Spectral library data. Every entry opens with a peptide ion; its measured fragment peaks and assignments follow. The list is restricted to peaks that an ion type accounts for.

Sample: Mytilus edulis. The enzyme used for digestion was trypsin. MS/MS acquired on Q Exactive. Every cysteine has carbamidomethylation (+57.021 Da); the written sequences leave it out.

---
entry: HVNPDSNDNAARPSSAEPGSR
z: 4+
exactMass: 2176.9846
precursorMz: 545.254
mass_to_charge: [155.081, 158.092, 175.119, 184.107, 185.092, 208.616, 209.139, 212.102, 213.086, 237.134, 262.151, 319.171, 333.166, 351.178, 399.198, 416.224, 549.266, 557.782, 563.256, 593.301, 598.290, 632.274, 641.810, 650.323, 707.834, 756.337, 764.333, 764.850, 799.855, 808.369, 808.871, 879.356, 887.420]
RelativeIntensity: [55, 61, 133, 71, 80, 153, 252, 105, 76, 229, 67, 179, 601, 394, 150, 1000, 52, 273, 163, 308, 56, 51, 48, 358, 153, 63, 51, 62, 65, 64, 85, 62, 256]
assignment: ["int PG", "y1-NH3", "y1", "int NP-CO", "int PS", "y4^2", "a2", "int NP", "int PD", "b2", "y2", "y3", "b3-H2O", "b3", "y4-NH3", "y4", "y11-NH3^2", "y11^2", "b5", "y12^2", "y6-H2O", "b6-H2O", "y13-NH3^2", "y13^2", "y14^2", "y15-NH3^2", "b7", "y15^2", "y16-NH3^2", "y16^2", "y16^2 13C", "b8", "y9"]
Est. probability: 0.99